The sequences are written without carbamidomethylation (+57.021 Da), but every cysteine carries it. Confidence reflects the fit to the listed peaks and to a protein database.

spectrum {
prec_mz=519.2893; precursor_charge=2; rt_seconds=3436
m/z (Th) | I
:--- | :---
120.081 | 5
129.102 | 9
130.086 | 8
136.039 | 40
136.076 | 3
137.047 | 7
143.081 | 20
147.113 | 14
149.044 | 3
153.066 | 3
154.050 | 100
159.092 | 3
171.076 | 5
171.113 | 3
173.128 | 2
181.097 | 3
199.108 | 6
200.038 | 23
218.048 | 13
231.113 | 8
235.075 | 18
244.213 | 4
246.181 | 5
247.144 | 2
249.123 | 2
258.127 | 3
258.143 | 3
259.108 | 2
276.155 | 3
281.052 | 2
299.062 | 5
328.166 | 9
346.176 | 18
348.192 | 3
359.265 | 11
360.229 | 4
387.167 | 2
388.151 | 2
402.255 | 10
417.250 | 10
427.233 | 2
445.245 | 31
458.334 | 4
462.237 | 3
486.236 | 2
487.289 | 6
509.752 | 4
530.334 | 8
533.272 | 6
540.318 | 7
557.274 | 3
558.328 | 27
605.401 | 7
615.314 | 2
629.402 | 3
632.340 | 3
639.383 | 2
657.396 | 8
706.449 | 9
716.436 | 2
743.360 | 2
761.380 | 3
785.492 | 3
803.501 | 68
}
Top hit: SM[+15.9949]PTFVLVK, probability 0.99
Mods: oxidation on M2
Elemental formula: C48H80N10O13S
Calculated monoisotopic mass: 1036.5627 Da
Error: +1.3 ppm
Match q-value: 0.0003
Source protein: Thioredoxin (EHI_004490, C4LYR0)
Protein positions: 72-80
Observed mass: 1036.564 Da
Fragment annotation: [(147.11, "y1"), (246.18, "y2"), (359.27, "y3"), (458.33, "y4"), (605.40, "y5"), (706.45, "y6"), (803.50, "y7"), (402.26, "y7++"), (235.08, "b2"), (129.10, "y1-H2O"), (130.09, "y1-NH3"), (785.49, "y7-H2O"), (171.08, "b2-CH4SO"), (615.31, "b6-CH4SO"), (487.29, "parent-CH4SO++"), (328.17, "internal-PTF-H2O"), (346.18, "internal-PTF"), (348.19, "internal-TFV"), (360.23, "internal-FVL"), (445.25, "internal-PTFV"), (558.33, "internal-PTFVL"), (657.40, "internal-PTFVLV"), (120.08, "F immonium")]

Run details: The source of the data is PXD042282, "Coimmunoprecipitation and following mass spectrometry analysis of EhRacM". The sample under study is from Entamoeba histolytica HM-1:IMSS. Experimental condition: strain: HM-1:IMSS; material: trophozoites; genotype: empty vector (pEhEx-HA mock); treatment: DSP crosslinking; medium: BIS medium; extract: anti-HA co-immunoprecipitation eluate. Peptides were produced with trypsin as the protease. The mass spectrometer was Orbitrap Fusion Lumos.